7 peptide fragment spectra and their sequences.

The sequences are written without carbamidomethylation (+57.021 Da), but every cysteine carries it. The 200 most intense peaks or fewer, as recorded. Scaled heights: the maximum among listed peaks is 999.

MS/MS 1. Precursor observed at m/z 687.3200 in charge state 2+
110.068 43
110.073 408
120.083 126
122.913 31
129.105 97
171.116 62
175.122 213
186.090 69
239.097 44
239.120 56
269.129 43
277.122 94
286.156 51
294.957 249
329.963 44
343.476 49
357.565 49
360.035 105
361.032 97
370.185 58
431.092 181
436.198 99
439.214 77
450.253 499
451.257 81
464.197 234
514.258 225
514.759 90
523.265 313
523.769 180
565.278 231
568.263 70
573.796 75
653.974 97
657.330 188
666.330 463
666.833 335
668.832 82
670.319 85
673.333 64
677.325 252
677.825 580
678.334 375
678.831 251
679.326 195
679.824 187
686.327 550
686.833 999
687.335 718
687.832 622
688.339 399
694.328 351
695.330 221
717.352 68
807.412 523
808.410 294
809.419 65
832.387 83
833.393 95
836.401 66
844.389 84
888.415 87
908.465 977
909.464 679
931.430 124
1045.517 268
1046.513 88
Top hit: (ac)-GQTHTLEDFQR (very high)
Explained intensity: 52%; Stretches of unproven order: G1-Q2, F9-Q10
Fragment ions:
908.47 y7
687.34 parent 2+
909.46 y7 M+1
687.83 parent 2+ M+1
807.41 y6
450.25 y3
110.07 imm. H
688.34 parent 2+ M+2
694.33 y5
523.27 y8 2+
808.41 y6 M+1
1045.52 y8
565.28 y4
514.26 y8-H2O 2+
695.33 y5 M+1
175.12 y1
523.77 y8 2+ M+1
120.08 imm. F
514.76 y8-H2O 2+ M+1
1046.51 y8 M+1
451.26 y3 M+1
573.80 y9 2+
809.42 y6 M+2
286.16 y2-NH3

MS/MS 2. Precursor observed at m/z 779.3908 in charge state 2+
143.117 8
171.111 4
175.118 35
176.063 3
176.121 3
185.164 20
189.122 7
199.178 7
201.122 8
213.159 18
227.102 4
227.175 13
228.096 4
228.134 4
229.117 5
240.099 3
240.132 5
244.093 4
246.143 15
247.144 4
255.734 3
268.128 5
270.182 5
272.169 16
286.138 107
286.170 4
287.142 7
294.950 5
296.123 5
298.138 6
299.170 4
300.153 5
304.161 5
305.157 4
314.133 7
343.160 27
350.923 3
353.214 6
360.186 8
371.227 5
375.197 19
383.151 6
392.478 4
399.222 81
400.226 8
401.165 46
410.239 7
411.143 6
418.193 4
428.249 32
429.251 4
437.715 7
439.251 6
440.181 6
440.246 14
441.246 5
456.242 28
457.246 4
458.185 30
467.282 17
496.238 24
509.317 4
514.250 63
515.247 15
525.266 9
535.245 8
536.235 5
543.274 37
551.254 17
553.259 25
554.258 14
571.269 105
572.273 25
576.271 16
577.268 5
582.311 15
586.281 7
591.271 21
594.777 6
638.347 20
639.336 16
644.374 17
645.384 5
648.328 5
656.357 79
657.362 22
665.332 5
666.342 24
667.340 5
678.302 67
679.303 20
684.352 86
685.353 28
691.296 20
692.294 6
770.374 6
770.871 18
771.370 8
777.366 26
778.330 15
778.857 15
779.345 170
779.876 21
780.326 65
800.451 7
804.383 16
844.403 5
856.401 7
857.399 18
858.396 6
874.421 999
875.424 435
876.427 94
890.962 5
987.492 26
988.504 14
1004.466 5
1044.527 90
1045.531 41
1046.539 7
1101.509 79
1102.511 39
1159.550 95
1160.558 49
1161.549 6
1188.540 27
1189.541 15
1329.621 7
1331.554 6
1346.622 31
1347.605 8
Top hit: (ac)-LDKDGIPVSSEAER (very high)
Explained intensity: 69%; Stretches of unproven order: L1-K3, S10-E11
Fragment ions:
874.42 y8
875.42 y8 M+1
286.14 DGI internal
571.27 b5
1159.55 y11
876.43 y8 M+2
1044.53 y10
684.35 b6
399.22 b3
656.36 a6
678.30 y6
514.25 b4
1160.56 y11 M+1
1045.53 y10 M+1
543.27 a5
175.12 y1
685.35 b6 M+1
777.37 y7
553.26 b5-H2O
572.27 b5 M+1
666.34 b6-H2O
496.24 b4-H2O
657.36 a6 M+1
591.27 y5
679.30 y6 M+1
375.20 y3
857.40 y8-NH3
770.87 parent-NH3 2+
554.26 b5-H2O M+1
771.37 parent-NH3 2+ M+1
400.23 b3 M+1
143.12 GI-CO internal
287.14 DGI internal M+1
1046.54 y10 M+2
437.72 y8 2+
858.40 y8-NH3 M+1
371.23 a3
304.16 y2
667.34 b6-H2O M+1
171.11 GI internal
176.12 y1 M+1

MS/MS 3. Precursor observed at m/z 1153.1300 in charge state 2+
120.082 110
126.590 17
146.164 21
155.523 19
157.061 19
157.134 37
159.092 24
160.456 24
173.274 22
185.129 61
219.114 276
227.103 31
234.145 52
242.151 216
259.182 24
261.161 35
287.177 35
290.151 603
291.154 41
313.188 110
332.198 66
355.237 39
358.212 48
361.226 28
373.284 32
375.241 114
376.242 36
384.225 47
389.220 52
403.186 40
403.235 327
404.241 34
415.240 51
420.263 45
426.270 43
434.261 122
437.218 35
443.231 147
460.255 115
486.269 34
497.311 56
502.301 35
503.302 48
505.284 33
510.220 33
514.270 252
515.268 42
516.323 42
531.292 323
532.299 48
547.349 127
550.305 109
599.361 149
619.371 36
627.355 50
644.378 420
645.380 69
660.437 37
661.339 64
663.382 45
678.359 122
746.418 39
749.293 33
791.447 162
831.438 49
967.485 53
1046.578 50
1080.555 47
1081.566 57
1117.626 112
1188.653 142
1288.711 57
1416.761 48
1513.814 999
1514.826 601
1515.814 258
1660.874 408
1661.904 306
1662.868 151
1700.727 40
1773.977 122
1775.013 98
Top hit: AFALQIFPEVAAQEEILSISK picked at isotope +1 (high)
Explained intensity: 73%; Stretches of unproven order: A1-F2, E9-V10, Q13-E15, S18-I19, S20-K21
Fragment ions:
1513.81 y14
290.15 b3
1514.83 y14 M+1
644.38 b6
1660.87 y15
403.24 b4
531.29 b5
219.11 b2
514.27 b5-NH3
242.15 LQ internal
791.45 b7
1188.65 y11
547.35 y5
1773.98 y16
434.26 y4
460.26 FALQ internal
375.24 a4
1117.63 y10
120.08 imm. F
313.19 ALQ internal
550.31 y10-H2O 2+
645.38 b6 M+1
332.20 FAL internal
185.13 AL internal
234.15 y2
389.22 QIF internal
1046.58 y9
627.36 b6-NH3
503.30 a5
1416.76 y13
532.30 b5 M+1
358.21 IFP internal
426.27 ALQI internal
291.15 b3 M+1
355.24 LQI internal
660.44 y6
157.13 AL-CO internal
376.24 a4 M+1
502.30 LQIF internal
261.16 IF internal
404.24 b4 M+1
227.10 PE internal

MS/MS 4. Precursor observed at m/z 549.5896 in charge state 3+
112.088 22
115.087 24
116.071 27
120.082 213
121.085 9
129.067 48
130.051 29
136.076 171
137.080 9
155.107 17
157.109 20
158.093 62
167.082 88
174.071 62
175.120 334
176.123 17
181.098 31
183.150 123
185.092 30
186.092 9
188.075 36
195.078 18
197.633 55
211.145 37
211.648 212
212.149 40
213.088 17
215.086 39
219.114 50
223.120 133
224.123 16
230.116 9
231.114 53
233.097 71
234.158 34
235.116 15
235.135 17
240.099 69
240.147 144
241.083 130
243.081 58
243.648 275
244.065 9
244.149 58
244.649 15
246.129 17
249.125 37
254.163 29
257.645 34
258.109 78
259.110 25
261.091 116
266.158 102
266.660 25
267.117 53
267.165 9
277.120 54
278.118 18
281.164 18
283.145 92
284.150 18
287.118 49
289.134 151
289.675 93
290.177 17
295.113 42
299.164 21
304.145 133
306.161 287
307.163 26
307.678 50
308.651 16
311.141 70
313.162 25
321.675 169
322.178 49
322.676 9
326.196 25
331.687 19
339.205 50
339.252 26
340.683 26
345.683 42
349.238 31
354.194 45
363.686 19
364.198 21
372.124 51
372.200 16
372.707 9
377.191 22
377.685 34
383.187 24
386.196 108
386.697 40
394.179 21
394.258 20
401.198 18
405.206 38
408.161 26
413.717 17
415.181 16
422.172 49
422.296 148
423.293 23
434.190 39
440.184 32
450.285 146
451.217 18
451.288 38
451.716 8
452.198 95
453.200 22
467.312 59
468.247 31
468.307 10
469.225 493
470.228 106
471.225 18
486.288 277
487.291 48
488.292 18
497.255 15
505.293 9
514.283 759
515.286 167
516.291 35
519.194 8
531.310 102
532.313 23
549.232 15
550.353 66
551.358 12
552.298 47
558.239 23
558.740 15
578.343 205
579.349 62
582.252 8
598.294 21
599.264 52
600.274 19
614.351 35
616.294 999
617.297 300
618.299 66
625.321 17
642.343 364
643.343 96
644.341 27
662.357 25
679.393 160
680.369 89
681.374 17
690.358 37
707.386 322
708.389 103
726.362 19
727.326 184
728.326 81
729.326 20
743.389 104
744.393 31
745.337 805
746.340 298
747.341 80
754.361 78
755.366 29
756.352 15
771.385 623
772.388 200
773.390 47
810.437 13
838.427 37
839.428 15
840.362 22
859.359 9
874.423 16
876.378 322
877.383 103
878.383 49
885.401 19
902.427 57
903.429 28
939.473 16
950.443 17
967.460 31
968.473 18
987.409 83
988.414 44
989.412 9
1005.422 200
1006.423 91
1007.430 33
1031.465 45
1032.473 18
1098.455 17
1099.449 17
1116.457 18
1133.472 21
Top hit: M(ox)RPIQEMEFYMR (very high)
Explained intensity: 77%; Stretches of unproven order: M1-R2
Fragment ions:
616.29 y4
745.34 y5
514.28 b4
771.39 b6
469.23 y3
642.34 b5
175.12 y1
707.39 b6-CH4SO
876.38 y6
617.30 y4 M+1
746.34 y5 M+1
306.16 y2
486.29 a4
120.08 imm. F
578.34 b5-CH4SO
772.39 b6 M+1
1005.42 y7
727.33 y5-H2O
136.08 imm. Y
321.68 b5 2+
515.29 b4 M+1
289.13 y2-NH3
450.29 b4-CH4SO
240.15 b2-CH4SO
304.15 b2
183.15 PI-CO internal
261.09 EM internal
386.20 b6 2+
470.23 y3 M+1
743.39 a6
708.39 b6-CH4SO M+1
877.38 y6 M+1
643.34 b5 M+1
452.20 y3-NH3
283.15 FY-CO internal
1006.42 y7 M+1
987.41 y7-H2O
728.33 y5-H2O M+1
747.34 y5 M+2
258.11 QE internal
754.36 b6-NH3
233.10 EM-CO internal
311.14 FY internal
240.10 QE-H2O internal
618.30 y4 M+2
158.09 y1-NH3
579.35 b5-CH4SO M+1
243.08 EM-H2O internal
902.43 b7
277.12 EF internal
267.12 YM-CO internal
599.26 y4-NH3
339.21 PIQ internal
287.12 b2-NH3
422.17 EFY-H2O internal
322.18 b5 2+ M+1
878.38 y6 M+2
487.29 a4 M+1
773.39 b6 M+2
1031.47 b8
988.41 y7-H2O M+1
295.11 YM internal
386.70 b6 2+ M+1
451.29 b4-CH4SO M+1
838.43 b7-CH4SO
211.15 PI internal
249.13 EF-CO internal
614.35 a5
516.29 b4 M+2
257.65 b4 2+
377.69 b6-NH3 2+
1007.43 y7 M+2
440.18 EFY internal
468.25 PIQE internal
744.39 a6 M+1
254.16 RP internal
755.37 b6-NH3 M+1
903.43 b7 M+1
644.34 b5 M+2
408.16 MEF internal
307.16 y2 M+1
313.16 b5-NH3 2+
259.11 EF-H2O internal
383.19 b3-H2O
558.24 y8-H2O 2+
377.19 b6-H2O 2+
112.09 imm. R-NH3
453.20 y3-NH3 M+1
1133.47 y8
157.11 y1-H2O
729.33 y5-H2O M+2
885.40 b7-NH3
1116.46 y8-NH3
401.20 b3
1032.47 b8 M+1
488.29 a4 M+2
451.22 y3-H2O
284.15 FY-CO internal M+1
176.12 y1 M+1
625.32 b5-NH3
308.65 y4 2+
558.74 y8-H2O 2+ M+1
235.12 y3 2+
497.26 b4-NH3
839.43 b7-CH4SO M+1
322.68 b5 2+ M+2
859.36 y6-NH3
137.08 imm. Y M+1
230.12 QE-CO internal
989.41 y7-H2O M+2
121.09 imm. F M+1

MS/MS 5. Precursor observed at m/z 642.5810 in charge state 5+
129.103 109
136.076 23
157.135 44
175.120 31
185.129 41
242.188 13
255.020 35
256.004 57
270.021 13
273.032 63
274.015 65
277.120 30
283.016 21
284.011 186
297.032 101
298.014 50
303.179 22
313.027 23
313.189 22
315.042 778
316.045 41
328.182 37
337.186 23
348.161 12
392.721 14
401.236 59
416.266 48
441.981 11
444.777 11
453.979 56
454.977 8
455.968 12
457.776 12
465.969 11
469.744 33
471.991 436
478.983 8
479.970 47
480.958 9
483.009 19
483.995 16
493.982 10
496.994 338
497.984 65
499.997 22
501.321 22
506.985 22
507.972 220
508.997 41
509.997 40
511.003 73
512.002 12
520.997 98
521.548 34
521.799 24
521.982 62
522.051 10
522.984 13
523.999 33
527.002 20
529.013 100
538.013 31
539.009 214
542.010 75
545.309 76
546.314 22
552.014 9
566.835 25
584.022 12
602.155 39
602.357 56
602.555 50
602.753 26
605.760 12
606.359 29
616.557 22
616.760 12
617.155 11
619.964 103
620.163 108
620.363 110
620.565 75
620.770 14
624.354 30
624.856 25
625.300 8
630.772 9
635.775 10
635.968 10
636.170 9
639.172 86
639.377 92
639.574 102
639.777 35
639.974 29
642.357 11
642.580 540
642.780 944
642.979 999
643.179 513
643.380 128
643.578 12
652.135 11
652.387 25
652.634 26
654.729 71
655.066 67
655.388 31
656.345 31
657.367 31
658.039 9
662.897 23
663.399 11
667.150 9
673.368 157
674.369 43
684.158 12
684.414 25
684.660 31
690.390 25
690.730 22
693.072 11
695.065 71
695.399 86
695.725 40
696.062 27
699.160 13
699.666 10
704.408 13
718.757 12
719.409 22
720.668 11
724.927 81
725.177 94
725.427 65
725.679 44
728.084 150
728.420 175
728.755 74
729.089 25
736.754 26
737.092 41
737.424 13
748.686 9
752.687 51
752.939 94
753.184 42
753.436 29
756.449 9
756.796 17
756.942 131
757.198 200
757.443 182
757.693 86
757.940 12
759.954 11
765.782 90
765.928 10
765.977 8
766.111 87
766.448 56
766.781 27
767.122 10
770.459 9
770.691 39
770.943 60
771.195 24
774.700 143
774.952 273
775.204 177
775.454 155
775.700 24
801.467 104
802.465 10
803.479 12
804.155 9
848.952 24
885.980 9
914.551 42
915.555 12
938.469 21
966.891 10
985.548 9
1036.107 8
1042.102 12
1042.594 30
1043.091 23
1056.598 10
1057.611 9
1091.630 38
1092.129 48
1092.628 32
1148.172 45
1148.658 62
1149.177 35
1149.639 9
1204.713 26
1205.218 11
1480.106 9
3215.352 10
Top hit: IAQYKRKLMDLSHRTLQVLIKQEIQR (very high)
Explained intensity: 46%; Stretches of unproven order: Y4-K7, L11-L16
Fragment ions:
642.98 parent 5+ M+2
642.78 parent 5+ M+1
642.58 parent 5+
643.18 parent 5+ M+3
728.42 b18 3+ M+1
673.37 y5
728.08 b18 3+
620.36 y25 5+ M+2
620.16 y25 5+ M+1
801.47 y6
619.96 y25 5+
639.57 parent-NH3 5+ M+2
639.38 parent-NH3 5+ M+1
765.78 b19 3+
766.11 b19 3+ M+1
639.17 parent-NH3 5+
695.40 b17 3+ M+1
545.31 y4
620.57 y25 5+ M+3
728.76 b18 3+ M+2
654.73 y16 3+
695.07 b17 3+
655.07 y16 3+ M+1
401.24 y6 2+
766.45 b19 3+ M+2
416.27 y3
1092.13 b18 2+ M+1
1148.17 b19 2+
157.14 a2
674.37 y5 M+1
914.55 y7
185.13 b2
737.09 y18 3+ M+1
1091.63 b18 2+
328.18 y5-H2O 2+
639.78 parent-NH3 5+ M+3
1092.63 b18 2+ M+2
656.35 y5-NH3
175.12 y1
624.35 b10 2+
766.78 b19 3+ M+3
736.75 y18 3+
1204.71 b20 2+
566.84 b9 2+
729.09 b18 3+ M+3
624.86 b10 2+ M+1
652.39 b16 3+
136.08 imm. Y
337.19 y5 2+
303.18 y2
501.32 b8 2+
546.31 y4 M+1
313.19 b3
392.72 y6-NH3 2+
737.42 y18 3+ M+2
1042.10 b17 2+
803.48 b20 3+
915.56 y7 M+1
457.78 y7 2+
605.76 y24 5+
444.78 b7 2+
1205.22 b20 2+ M+1
693.07 y17 3+
802.47 y6 M+1

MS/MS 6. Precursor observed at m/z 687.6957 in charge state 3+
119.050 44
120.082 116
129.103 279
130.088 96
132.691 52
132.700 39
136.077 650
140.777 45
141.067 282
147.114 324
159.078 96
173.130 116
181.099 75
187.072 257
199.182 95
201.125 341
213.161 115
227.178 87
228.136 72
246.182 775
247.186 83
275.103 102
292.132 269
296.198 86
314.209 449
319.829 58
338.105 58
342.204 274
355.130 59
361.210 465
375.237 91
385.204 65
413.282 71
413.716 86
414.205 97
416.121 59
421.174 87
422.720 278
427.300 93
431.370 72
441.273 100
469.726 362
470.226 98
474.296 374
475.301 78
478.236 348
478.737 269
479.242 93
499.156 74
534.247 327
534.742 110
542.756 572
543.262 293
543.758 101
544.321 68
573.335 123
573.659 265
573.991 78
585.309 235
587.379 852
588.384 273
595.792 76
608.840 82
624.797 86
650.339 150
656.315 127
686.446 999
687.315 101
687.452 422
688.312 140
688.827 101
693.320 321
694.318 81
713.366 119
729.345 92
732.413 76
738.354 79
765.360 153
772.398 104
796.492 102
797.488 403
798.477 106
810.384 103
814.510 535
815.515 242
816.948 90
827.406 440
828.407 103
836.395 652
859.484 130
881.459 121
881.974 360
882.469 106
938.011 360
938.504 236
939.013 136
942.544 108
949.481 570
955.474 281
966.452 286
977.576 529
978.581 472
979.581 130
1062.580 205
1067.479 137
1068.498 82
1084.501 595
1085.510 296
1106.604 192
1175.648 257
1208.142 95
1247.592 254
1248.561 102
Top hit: ADLERQNQEYQVLLDVK (very high)
Explained intensity: 61%; Stretches of unproven order: A1-D2, Q11-V12
Fragment ions:
587.38 y5
246.18 y2
136.08 imm. Y
1084.50 b9
542.76 b9 2+
949.48 b16-NH3 2+
814.51 y7
977.58 y8
978.58 y8 M+1
361.21 y3
827.41 b7
797.49 y7-NH3
474.30 y4
469.73 b8-NH3 2+
938.01 y15 2+
478.24 b8 2+
534.25 b9-NH3 2+
147.11 y1
1085.51 b9 M+1
543.26 b9 2+ M+1
955.47 b8
129.10 y1-H2O
342.20 LLD internal
588.38 y5 M+1
478.74 b8 2+ M+1
292.13 YQ internal
187.07 b2
1247.59 b10
815.52 y7 M+1
585.31 b5
1106.60 y9
1067.48 b9-NH3
979.58 y8 M+2
881.46 y14 2+
713.37 b6
213.16 VL internal
810.38 b7-NH3
828.41 b7 M+1
796.49 y7-H2O
441.27 VLLD internal
470.23 b8-NH3 2+ M+1
414.21 b7 2+
130.09 y1-NH3
159.08 a2
199.18 LL-CO internal
479.24 b8 2+ M+2
729.35 b12-NH3 2+
816.95 y13 2+
227.18 LL internal
421.17 QEY internal
247.19 y2 M+1
608.84 y10-H2O 2+
475.30 y4 M+1
228.14 QV internal

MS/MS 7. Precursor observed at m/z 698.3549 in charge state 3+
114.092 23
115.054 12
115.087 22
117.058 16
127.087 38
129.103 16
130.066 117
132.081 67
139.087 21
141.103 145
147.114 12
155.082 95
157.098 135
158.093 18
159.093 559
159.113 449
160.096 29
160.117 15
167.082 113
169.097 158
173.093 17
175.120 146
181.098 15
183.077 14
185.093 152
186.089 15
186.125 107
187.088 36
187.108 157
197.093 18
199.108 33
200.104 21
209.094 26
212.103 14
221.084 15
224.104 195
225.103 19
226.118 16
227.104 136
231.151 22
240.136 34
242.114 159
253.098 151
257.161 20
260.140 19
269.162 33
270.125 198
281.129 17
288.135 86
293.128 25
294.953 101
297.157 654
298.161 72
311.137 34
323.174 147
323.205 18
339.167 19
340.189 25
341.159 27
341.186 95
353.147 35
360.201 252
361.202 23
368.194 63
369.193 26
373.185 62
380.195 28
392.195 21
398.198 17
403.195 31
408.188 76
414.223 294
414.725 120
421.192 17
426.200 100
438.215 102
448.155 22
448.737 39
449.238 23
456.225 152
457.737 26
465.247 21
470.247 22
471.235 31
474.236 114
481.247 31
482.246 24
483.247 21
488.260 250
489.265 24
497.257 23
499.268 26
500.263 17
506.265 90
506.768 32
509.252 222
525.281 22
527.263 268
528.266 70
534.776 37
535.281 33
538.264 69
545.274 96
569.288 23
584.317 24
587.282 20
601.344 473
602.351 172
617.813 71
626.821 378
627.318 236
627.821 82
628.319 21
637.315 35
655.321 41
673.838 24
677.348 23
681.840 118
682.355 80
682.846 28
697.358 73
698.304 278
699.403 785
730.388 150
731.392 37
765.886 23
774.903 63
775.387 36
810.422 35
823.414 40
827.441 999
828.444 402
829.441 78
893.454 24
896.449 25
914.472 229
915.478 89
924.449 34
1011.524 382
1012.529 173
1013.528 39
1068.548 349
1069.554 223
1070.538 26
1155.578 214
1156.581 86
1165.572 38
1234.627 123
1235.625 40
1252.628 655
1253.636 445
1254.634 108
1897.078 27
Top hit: SVWTAPAQPSGPSPELQGQR (very high)
Explained intensity: 77%; Stretches of unproven order: S1-V2, P6-Q8, G18-Q19
Fragment ions:
827.44 y7
1252.63 y12
297.16 PAQ internal
159.09 imm. W
601.34 y5
159.11 a2
1253.64 y12 M+1
828.44 y7 M+1
1011.52 y9
626.82 y12 2+
1068.55 y10
414.22 y7 2+
527.26 b5-H2O
360.20 y3
488.26 y4
627.32 y12 2+ M+1
914.47 y8
1069.55 y10 M+1
1155.58 y11
270.13 WT-H2O internal
224.10 PSG-H2O internal
1012.53 y9 M+1
602.35 y5 M+1
242.11 PSG internal
169.10 b2-H2O
187.11 b2
185.09 PS internal
456.23 b4-H2O
730.39 y6
175.12 y1
227.10 PE internal
157.10 PS-CO internal
1234.63 y12-H2O
414.73 y7 2+ M+1
681.84 y13-H2O 2+
474.24 b4
167.08 PS-H2O internal
1254.63 y12 M+2
426.20 PSGPS internal
545.27 b5
155.08 GP internal
341.19 TAPA internal
506.27 y9 2+
915.48 y8 M+1
288.14 WT internal
1156.58 y11 M+1
627.82 y12 2+ M+2
829.44 y7 M+2
298.16 PAQ internal M+1
617.81 y12-H2O 2+
528.27 b5-H2O M+1
538.26 PAQPSG internal
368.19 APAQ internal
373.19 b3
823.41 b8-H2O
1235.63 y12-H2O M+1
1013.53 y9 M+2
448.74 y8-H2O 2+
127.09 GP-CO internal
534.78 y10 2+
731.39 y6 M+1
240.14 APA internal
199.11 PE-CO internal
535.28 y10 2+ M+1
506.77 y9 2+ M+1
471.24 y4-NH3
160.10 imm. W M+1
457.74 y8 2+
209.09 PE-H2O internal
340.19 PEL internal
489.27 y4 M+1
584.32 y5-NH3
765.89 y15-H2O 2+
497.26 y9-H2O 2+
569.29 y11-H2O 2+
361.20 y3 M+1
449.24 y8-H2O 2+ M+1
470.25 y4-H2O
628.32 y12 2+ M+3
200.10 AQ internal
260.14 WT-CO internal
339.17 PSGP internal
158.09 y1-NH3
173.09 TA internal
226.12 QP internal
160.12 a2 M+1
186.09 QG internal

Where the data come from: The sample derives from Homo sapiens. Proteolysis was carried out with trypsin. Fragmentation type: HCD.